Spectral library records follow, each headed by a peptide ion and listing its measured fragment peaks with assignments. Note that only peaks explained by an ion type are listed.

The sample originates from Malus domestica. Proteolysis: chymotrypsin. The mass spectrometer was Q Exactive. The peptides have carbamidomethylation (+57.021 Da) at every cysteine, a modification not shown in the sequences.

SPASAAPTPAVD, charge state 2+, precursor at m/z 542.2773
<pre>
[157.10,15] = a2
[185.09,16] = b2
[230.12,10] = internal-ASA
[233.12,60] = y2
[238.12,8] = b3-H2O
[240.13,7] = internal-AAP
[256.13,13] = b3
[268.17,23] = internal-PAV
[327.17,14] = internal-PASA
[343.16,9] = b4
[367.20,27] = internal-APTP
[396.19,17] = b5-H2O
[398.21,14] = internal-PASAA
[401.21,34] = y4
[414.20,23] = b5
[467.23,43] = b6-H2O
[485.24,85] = b6
[665.33,100] = b8-H2O
[683.34,92] = b8
[762.38,25] = b9-H2O
[833.42,24] = b10-H2O
[851.43,48] = b10
</pre>
ID confidence: 0.99

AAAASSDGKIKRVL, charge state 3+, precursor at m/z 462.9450
<pre>
[115.09,51] = a2
[131.08,2] = internal-AS-CO
[132.10,6] = y1
[143.08,46] = b2
[147.08,2] = internal-SS-CO
[157.06,2] = internal-SS-H2O
[159.08,3] = internal-AS
[175.07,2] = internal-SS
[186.13,4] = a3
[214.12,11] = b3
[230.12,2] = internal-AAS
[387.27,6] = y3
[499.31,2] = y9-H2O 2+
[515.37,12] = y4
[542.83,3] = y10-H2O 2+
[628.46,19] = y5
[756.55,4] = y6
[813.58,38] = y7
[928.60,15] = y8
[1015.64,29] = y9
[1102.67,90] = y10
[1155.70,9] = y11-H2O
[1173.71,76] = y11
[1226.73,10] = y12-H2O
[1244.74,100] = y12
[1315.78,18] = y13
</pre>
ID confidence: 0.99

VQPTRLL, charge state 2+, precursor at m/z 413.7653
<pre>
[70.07,10] = immonium P
[72.08,90] = immonium V
[74.06,2] = immonium T
[84.05,2] = immonium Q-NH3
[86.10,18] = immonium L/I
[132.10,3] = y1
[171.12,1] = internal-PT-CO
[199.11,2] = internal-PT
[211.11,14] = b2-NH3
[228.14,16] = b2
[258.16,2] = internal-TR
[401.29,1] = y3
[468.30,2] = internal-PTRL
[502.34,4] = y4
[581.38,2] = y5-H2O
[582.37,2] = y5-NH3
[599.39,100] = y5
</pre>
ID confidence: 0.98